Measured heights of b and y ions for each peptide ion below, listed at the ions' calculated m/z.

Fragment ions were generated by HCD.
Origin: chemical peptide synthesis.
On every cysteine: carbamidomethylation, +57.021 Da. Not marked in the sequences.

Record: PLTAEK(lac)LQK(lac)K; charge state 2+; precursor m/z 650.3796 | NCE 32
BEGIN PEAKS
147.113 ... 34 y1
211.144 ... 90 b2
312.192 ... 36 b3
347.229 ... 34 y2
383.229 ... 11 b4
459.269 ... 2 y6(2+)
475.287 ... 25 y3
494.787 ... 6 y7(2+)
512.271 ... 13 b5
545.311 ... 4 y8(2+)
577.327 ... 4 b9(2+)
588.372 ... 20 y4
601.853 ... 4 y9(2+)
712.388 ... 7 b6
788.488 ... 37 y5
825.472 ... 3 b7
917.530 ... 27 y6
953.530 ... 5 b8
988.567 ... 50 y7
1089.615 ... 100 y8
1153.646 ... 3 b9
1202.699 ... 28 y9
END PEAKS

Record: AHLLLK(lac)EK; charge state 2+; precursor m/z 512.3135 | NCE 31
BEGIN PEAKS
147.113 ... 17 y1
209.103 ... 100 b2
276.155 ... 9 y2
322.187 ... 31 b3
374.739 ... 1 b6(2+)
435.271 ... 9 b4
476.271 ... 16 y3
476.795 ... 36 y7(2+)
548.355 ... 3 b5
589.356 ... 18 y4
702.440 ... 41 y5
748.472 ... 3 b6
815.524 ... 58 y6
877.514 ... 3 b7
952.583 ... 1 y7
END PEAKS

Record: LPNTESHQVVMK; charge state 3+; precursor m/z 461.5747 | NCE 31
BEGIN PEAKS
147.113 ... 100 y1
211.144 ... 25 b2
278.153 ... 30 y2
371.207 ... 5 y6(2+)
377.222 ... 14 y3
414.723 ... 11 y7(2+)
426.235 ... 69 b4
454.217 ... 7 b8(2+)
476.290 ... 51 y4
503.751 ... 18 b9(2+)
529.769 ... 19 y9(2+)
553.285 ... 2 b10(2+)
586.790 ... 23 y10(2+)
604.349 ... 25 y5
618.806 ... 4 b11(2+)
635.316 ... 30 y11(2+)
642.309 ... 3 b6
741.408 ... 3 y6
779.368 ... 2 b7
828.440 ... 10 y7
957.482 ... 9 y8
1172.573 ... 4 y10
END PEAKS

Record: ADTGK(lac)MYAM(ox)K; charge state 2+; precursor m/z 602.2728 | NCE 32
BEGIN PEAKS
147.113 ... 100 y1
187.071 ... 77 b2
288.119 ... 19 b3
294.148 ... 35 y2
365.185 ... 51 y3
430.206 ... 30 y6(2+)
458.717 ... 17 y7(2+)
509.241 ... 14 y8(2+)
528.249 ... 73 y4
545.257 ... 18 b5
659.289 ... 76 y5
859.405 ... 28 y6
910.398 ... 2 b8
916.427 ... 52 y7
1017.474 ... 13 y8
1132.501 ... 2 y9
END PEAKS

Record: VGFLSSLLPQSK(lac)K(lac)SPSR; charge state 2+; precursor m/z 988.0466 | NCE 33
BEGIN PEAKS
175.119 ... 4 y1
304.166 ... 9 b3
359.204 ... 5 y3
417.250 ... 1 b4
446.236 ... 6 y4
504.282 ... 1 b5
579.809 ... 3 y9(2+)
591.314 ... 2 b6
646.352 ... 3 y5
704.398 ... 3 b7
846.468 ... 1 y6
933.500 ... 3 y7
1061.559 ... 1 y8
1158.611 ... 100 y9
1271.695 ... 20 y10
1384.779 ... 6 y11
1471.812 ... 7 y12
1558.844 ... 10 y13
END PEAKS

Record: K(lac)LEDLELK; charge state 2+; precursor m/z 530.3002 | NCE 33
BEGIN PEAKS
147.113 ... 37 y1
260.197 ... 45 y2
314.207 ... 25 b2
389.239 ... 13 y3
443.250 ... 14 b3
457.247 ... 5 b7(2+)
502.324 ... 17 y4
558.277 ... 13 b4
617.350 ... 17 y5
671.361 ... 4 b5
746.393 ... 100 y6
800.404 ... 7 b6
859.477 ... 50 y7
END PEAKS

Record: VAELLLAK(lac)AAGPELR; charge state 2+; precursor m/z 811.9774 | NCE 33
BEGIN PEAKS
171.113 ... 21 b2
175.119 ... 26 y1
288.203 ... 24 y2
300.155 ... 39 b3
413.239 ... 24 b4
514.298 ... 22 y4
526.324 ... 17 b5
571.320 ... 64 y5
639.408 ... 7 b6
642.357 ... 42 y6
713.394 ... 59 y7
910.561 ... 4 b8
913.510 ... 60 y8
984.547 ... 100 y9
1097.631 ... 86 y10
1210.715 ... 37 y11
1323.799 ... 8 y12
1452.842 ... 3 y13
END PEAKS

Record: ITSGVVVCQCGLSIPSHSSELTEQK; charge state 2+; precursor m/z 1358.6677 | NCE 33
BEGIN PEAKS
215.139 ... 11 b2
359.193 ... 12 b4
458.261 ... 35 b5
505.262 ... 17 y4
557.329 ... 24 b6
656.398 ... 15 b7
834.420 ... 12 y7
921.452 ... 21 y8
1242.596 ... 100 y11
1442.712 ... 18 y13
END PEAKS

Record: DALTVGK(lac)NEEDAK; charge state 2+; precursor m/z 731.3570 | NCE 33
BEGIN PEAKS
147.113 ... 26 y1
187.071 ... 29 b2
218.150 ... 23 y2
300.155 ... 27 b3
333.177 ... 10 y3
401.203 ... 17 b4
591.262 ... 6 y5
705.305 ... 21 y6
905.421 ... 13 y7
962.443 ... 100 y8
1061.511 ... 34 y9
1162.559 ... 32 y10
END PEAKS

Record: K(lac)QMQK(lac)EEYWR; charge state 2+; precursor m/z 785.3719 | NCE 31
BEGIN PEAKS
175.119 ... 40 y1
329.182 ... 100 b2
361.198 ... 22 y2
460.222 ... 30 b3
491.735 ... 4 y6(2+)
524.262 ... 26 y3
588.281 ... 3 b4
621.285 ... 2 y8(2+)
653.304 ... 26 y4
685.314 ... 2 y9(2+)
698.316 ... 1 b9(2+)
782.347 ... 35 y5
788.397 ... 1 b5
917.440 ... 1 b6
982.463 ... 42 y6
1110.521 ... 42 y7
1209.546 ... 3 b8
1241.562 ... 83 y8
1369.620 ... 10 y9
END PEAKS

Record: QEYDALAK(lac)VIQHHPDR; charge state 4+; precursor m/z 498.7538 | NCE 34
BEGIN PEAKS
175.119 ... 56 y1
194.103 ... 2 y3(2+)
221.110 ... 3 y5(3+)
258.108 ... 11 b2
262.632 ... 7 y4(2+)
290.146 ... 5 y2
331.162 ... 20 y5(2+)
387.199 ... 100 y3
395.191 ... 10 y6(2+)
401.219 ... 11 y9(3+)
421.172 ... 5 b3
424.898 ... 7 y10(3+)
451.733 ... 37 y7(2+)
462.593 ... 3 y11(3+)
490.253 ... 4 b12(3+)
501.267 ... 49 y8(2+)
524.258 ... 69 y4
536.199 ... 9 b4
601.325 ... 53 y9(2+)
602.316 ... 8 b10(2+)
607.236 ... 21 b5
636.844 ... 70 y10(2+)
661.316 ... 55 y5
693.386 ... 13 y11(2+)
720.320 ... 4 b6
728.905 ... 9 y12(2+)
786.418 ... 9 y13(2+)
789.375 ... 42 y6
791.357 ... 8 b7
902.459 ... 36 y7
1001.528 ... 27 y8
1201.644 ... 2 y9
END PEAKS

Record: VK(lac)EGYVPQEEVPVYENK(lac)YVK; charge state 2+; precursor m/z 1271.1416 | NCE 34
BEGIN PEAKS
147.113 ... 4 y1
246.181 ... 6 y2
300.192 ... 44 b2
409.245 ... 7 y3
429.234 ... 19 b3
486.256 ... 19 b4
609.361 ... 5 y4
649.319 ... 30 b5
723.404 ... 18 y5
748.388 ... 7 b6
852.446 ... 14 y6
1015.509 ... 27 y7
1211.631 ... 100 y9
1310.699 ... 12 y10
1439.742 ... 7 y11
1568.784 ... 4 y12
1793.896 ... 52 y14
END PEAKS

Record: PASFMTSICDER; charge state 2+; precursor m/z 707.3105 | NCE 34
BEGIN PEAKS
169.097 ... 70 b2
175.119 ... 48 y1
256.129 ... 61 b3
304.162 ... 88 y2
403.198 ... 17 b4
419.188 ... 7 y3
534.238 ... 3 b5
579.219 ... 22 y4
692.303 ... 14 y5
779.335 ... 47 y6
880.383 ... 100 y7
1011.423 ... 77 y8
1158.492 ... 41 y9
1245.524 ... 97 y10
1316.561 ... 48 y11
END PEAKS